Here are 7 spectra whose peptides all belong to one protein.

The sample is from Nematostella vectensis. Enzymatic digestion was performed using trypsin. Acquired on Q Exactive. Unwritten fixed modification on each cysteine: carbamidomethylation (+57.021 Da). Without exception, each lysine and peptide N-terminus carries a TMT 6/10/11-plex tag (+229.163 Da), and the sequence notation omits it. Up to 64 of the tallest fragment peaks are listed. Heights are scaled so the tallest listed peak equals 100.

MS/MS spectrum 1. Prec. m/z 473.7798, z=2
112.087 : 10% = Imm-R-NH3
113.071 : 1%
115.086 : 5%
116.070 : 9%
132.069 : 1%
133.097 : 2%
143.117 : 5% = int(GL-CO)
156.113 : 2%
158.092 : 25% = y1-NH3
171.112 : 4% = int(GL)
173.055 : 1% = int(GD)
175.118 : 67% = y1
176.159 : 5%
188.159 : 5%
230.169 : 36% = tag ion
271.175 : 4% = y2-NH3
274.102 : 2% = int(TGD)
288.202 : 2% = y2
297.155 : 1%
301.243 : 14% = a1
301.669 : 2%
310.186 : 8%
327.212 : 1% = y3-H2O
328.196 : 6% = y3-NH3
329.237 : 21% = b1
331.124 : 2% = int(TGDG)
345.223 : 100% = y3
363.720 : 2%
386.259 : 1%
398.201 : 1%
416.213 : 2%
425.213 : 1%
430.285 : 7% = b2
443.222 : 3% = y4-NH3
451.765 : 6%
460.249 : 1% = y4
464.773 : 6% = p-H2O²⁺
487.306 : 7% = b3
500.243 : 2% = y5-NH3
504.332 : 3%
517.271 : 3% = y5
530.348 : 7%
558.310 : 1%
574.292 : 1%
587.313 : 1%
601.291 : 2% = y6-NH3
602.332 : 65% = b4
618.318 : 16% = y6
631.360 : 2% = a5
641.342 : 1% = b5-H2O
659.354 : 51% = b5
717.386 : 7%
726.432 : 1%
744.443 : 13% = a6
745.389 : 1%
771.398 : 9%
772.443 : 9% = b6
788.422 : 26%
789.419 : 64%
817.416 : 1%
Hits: {"VTGDGLR": "99%"}

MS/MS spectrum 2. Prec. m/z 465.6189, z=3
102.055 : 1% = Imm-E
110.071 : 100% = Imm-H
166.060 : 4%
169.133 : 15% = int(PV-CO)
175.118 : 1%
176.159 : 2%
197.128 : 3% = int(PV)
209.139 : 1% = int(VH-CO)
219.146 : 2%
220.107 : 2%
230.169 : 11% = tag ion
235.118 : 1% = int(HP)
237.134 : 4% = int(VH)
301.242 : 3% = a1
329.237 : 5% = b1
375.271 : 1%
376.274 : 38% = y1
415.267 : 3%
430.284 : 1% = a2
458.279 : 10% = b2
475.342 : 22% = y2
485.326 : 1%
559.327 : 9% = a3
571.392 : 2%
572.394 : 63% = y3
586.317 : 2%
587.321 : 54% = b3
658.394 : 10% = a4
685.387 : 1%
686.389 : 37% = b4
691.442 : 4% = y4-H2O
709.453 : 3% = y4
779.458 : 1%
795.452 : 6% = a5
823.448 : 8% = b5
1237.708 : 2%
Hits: {"VEEVHPVK": "99%"}

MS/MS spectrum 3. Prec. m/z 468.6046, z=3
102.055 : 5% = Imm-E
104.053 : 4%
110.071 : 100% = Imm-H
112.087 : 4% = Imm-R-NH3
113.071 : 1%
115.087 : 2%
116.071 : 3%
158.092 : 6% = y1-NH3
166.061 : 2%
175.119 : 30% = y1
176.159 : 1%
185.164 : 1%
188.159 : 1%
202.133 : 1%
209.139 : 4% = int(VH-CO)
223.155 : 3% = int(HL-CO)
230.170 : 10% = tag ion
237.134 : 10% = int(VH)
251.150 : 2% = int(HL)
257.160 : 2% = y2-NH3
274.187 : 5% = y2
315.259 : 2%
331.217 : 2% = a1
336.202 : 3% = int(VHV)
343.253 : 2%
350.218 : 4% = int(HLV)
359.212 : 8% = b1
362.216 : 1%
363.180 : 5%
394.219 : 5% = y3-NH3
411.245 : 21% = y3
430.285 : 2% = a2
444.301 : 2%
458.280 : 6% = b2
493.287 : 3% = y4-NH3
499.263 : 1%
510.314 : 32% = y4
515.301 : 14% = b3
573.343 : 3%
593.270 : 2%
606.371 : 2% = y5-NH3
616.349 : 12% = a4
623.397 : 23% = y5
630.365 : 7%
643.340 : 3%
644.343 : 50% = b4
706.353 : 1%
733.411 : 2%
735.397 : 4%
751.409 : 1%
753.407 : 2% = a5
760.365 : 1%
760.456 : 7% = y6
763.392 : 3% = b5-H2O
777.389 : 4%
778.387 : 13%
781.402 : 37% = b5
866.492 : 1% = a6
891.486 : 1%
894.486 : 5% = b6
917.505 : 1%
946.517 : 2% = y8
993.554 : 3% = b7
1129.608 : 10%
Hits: {"EVGEHLVHVR": "99%"}

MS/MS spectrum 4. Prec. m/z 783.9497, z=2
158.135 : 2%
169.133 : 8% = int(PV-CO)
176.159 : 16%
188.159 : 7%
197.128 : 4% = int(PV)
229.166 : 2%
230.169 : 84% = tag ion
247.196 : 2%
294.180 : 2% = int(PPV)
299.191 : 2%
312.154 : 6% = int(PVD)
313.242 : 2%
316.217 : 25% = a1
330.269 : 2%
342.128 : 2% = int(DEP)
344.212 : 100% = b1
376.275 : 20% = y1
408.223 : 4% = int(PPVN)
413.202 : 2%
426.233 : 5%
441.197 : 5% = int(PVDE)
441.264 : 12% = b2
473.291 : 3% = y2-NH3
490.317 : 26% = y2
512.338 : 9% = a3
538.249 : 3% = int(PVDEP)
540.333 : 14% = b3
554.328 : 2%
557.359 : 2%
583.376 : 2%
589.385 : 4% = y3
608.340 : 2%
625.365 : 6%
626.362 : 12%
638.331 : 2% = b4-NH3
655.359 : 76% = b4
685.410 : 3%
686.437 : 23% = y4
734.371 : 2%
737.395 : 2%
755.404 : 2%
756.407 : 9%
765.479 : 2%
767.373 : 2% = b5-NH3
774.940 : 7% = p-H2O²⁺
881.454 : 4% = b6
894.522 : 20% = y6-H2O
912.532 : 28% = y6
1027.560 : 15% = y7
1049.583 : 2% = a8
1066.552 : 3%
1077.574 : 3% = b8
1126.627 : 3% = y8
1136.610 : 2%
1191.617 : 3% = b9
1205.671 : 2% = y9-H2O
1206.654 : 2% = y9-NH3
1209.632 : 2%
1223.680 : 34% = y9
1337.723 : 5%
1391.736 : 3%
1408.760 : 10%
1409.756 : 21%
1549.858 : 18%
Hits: {"NPVDEPPVNK": "99%"}

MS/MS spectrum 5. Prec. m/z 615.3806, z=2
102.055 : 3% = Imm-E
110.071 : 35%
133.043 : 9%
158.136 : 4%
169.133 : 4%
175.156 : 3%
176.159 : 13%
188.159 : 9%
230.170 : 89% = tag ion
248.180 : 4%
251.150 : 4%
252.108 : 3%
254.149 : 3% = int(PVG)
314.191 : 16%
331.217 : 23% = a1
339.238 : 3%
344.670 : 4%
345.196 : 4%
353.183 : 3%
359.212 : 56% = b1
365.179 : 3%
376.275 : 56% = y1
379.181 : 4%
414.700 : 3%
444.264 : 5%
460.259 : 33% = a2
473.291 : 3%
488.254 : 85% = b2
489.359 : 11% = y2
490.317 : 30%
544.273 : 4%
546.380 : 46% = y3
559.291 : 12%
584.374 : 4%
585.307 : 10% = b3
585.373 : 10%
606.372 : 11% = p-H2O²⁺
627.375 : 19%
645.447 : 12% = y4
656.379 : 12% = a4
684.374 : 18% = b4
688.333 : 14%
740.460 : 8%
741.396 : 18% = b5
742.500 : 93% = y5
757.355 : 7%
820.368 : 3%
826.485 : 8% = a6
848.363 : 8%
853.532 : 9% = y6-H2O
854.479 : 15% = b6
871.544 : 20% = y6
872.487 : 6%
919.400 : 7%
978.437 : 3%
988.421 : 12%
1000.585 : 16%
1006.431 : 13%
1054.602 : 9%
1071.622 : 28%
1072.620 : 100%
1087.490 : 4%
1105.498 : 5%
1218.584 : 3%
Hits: {"EEPVGLK": "99%"}

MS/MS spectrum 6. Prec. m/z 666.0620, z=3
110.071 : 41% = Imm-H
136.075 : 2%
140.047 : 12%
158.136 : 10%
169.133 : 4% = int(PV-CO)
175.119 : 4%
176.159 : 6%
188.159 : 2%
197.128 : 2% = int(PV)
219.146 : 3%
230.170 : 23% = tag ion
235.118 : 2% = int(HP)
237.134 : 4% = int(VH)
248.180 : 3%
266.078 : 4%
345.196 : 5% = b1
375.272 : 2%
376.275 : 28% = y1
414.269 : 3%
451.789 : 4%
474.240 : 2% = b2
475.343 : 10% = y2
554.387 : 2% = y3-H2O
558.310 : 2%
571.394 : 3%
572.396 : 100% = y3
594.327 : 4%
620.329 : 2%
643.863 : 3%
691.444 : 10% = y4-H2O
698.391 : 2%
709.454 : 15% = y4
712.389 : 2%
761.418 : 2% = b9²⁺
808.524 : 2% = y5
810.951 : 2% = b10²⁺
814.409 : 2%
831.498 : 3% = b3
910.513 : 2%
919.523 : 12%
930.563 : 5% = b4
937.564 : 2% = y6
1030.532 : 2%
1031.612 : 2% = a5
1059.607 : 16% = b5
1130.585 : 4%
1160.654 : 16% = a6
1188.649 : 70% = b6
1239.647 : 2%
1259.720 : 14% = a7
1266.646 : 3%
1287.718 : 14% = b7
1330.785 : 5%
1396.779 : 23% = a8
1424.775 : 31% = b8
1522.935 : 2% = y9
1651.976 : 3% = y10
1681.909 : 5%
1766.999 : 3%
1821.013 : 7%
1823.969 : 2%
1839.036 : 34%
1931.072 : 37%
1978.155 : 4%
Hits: {"DEKVEEVHPVK": "99%"}

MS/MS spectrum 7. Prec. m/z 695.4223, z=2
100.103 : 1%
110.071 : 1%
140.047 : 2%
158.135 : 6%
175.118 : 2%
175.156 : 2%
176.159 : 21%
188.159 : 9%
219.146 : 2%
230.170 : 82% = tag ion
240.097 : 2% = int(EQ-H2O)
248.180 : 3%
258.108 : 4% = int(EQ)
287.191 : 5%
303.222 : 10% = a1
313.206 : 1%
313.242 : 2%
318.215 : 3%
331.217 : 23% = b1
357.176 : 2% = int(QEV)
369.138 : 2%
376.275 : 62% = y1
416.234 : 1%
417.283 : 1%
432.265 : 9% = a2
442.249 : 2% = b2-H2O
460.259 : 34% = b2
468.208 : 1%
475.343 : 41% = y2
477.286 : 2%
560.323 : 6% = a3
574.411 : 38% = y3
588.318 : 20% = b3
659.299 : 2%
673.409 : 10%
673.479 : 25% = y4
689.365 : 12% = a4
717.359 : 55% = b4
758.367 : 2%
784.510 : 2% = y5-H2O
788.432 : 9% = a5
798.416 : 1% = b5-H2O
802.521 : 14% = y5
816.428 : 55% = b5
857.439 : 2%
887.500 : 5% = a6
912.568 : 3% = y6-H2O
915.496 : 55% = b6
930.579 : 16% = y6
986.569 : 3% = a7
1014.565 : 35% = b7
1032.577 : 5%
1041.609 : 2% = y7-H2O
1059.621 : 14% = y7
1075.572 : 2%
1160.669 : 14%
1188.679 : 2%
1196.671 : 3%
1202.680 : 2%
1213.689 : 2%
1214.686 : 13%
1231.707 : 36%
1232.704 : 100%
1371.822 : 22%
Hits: {"TEQEVVVK": "99%"}

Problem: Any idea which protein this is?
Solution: Calponin-homology (CH) domain-containing protein (NEMVEDRAFT_v1g239614, A7RNL3).